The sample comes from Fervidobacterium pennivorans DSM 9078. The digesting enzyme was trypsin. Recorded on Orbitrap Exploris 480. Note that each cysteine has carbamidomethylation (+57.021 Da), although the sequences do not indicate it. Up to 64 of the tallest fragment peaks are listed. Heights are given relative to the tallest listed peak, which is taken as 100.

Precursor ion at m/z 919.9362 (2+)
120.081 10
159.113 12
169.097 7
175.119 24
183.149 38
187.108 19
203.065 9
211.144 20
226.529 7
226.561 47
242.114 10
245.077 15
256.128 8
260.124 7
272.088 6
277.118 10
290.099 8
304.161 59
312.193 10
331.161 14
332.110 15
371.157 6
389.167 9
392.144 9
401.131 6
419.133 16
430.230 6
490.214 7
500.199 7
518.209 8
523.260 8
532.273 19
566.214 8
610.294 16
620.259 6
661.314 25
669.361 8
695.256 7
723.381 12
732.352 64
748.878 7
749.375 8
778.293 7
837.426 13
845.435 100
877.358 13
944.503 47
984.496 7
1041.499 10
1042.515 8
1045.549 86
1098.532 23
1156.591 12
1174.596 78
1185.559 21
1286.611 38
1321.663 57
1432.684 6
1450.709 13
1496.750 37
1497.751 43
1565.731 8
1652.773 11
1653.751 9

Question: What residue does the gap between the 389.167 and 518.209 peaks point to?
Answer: Gap 129.042: glutamate (E), residue mass 129.043.

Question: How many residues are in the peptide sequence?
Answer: 16 residues long.

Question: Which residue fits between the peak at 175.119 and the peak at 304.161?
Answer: Measured gap 129.042 versus residue mass 129.043: a match to glutamate (E).

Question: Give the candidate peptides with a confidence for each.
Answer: VSSDEFETVLAELDER [very high]

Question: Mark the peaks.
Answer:
mz,ion
120.081,immonium F
159.113,a2
169.097,b2-H2O
175.119,y1
187.108,b2
203.065,internal-SD
245.077,internal-DE
256.128,b3-H2O
272.088,internal-SSD-H2O
277.118,internal-EF
290.099,internal-SSD
304.161,y2
332.110,internal-SDE
371.157,b4-H2O
389.167,b4
392.144,internal-DEF
490.214,a5
500.199,b5-H2O
518.209,b5
532.273,y4
661.314,y5
732.352,y6
845.435,y7
877.358,b8-H2O
944.503,y8
1045.549,y9
1156.591,y10-H2O
1174.596,y10
1321.663,y11
1432.684,y12-H2O
1450.709,y12
1565.731,y13
1652.773,y14

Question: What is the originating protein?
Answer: Uncharacterized protein (Ferpe_1916, H9UEM2), residues 49 to 64.